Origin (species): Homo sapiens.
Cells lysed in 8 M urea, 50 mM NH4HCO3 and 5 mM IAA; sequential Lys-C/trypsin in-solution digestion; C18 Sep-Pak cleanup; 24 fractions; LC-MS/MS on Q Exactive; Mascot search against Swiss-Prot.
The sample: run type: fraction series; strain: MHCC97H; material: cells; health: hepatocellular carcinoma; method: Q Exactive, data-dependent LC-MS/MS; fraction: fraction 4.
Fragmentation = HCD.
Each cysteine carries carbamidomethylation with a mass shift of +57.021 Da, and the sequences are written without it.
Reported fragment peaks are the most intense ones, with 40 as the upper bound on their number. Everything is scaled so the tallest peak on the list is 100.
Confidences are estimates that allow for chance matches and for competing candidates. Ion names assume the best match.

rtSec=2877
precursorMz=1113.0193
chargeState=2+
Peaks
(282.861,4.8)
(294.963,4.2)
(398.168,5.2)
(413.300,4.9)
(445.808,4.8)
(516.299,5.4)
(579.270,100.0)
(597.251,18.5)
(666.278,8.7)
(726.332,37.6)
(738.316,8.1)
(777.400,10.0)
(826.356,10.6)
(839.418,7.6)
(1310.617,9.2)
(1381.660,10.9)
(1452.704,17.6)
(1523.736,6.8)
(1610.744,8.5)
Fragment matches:
- y4, 579.270
- y5, 726.332
- y6, 839.418
- y10, 1310.617
- y11, 1381.660
- y12, 1452.704
- y13, 1523.736
- y14, 1610.744
- b5-NH3, 597.251
- b8-NH3, 826.356
Sequences that fit:
  QVEEQSAAANEEVLFPFCR as its M+1 isotope - 0.90
Mods: only the fixed ones
Elemental formula: C96H146N26O33S
Theoretical neutral mass: 2223.0266 Da
Intensity explained: 80%
Backbone bonds with an ion: 8 of 18
Protein: Centrosomal protein of 170 kDa (CEP170, Q5SW79)
Protein's organism: Homo sapiens
Stretches of unproven order: Q1-Q5, N10-V13, P16-R19